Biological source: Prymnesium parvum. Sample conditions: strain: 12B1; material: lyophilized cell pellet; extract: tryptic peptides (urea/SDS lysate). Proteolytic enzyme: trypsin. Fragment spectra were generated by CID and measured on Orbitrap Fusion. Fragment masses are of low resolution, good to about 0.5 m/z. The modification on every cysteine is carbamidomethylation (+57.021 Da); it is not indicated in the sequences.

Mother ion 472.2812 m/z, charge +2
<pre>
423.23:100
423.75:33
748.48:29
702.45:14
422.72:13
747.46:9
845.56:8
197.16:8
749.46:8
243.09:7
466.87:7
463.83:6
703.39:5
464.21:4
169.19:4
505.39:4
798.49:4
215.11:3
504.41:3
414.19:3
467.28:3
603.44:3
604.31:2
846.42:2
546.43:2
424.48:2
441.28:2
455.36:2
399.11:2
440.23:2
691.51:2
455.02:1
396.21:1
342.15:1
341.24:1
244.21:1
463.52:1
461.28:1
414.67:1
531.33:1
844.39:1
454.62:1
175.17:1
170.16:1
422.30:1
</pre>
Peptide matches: {"VPGSVPFLK": "98%"}
Monoisotopic mass: 942.5539 Da; Bond coverage: 4 of 8; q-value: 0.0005; Species: Prymnesium parvum; Residues the ladder does not order: G3-S4, P6-K9
Matched peaks:
y4 504.41
y5 603.44
y7 747.46
y8^2+ 423.23
b2 197.16
y2-NH3 243.09
a2 169.19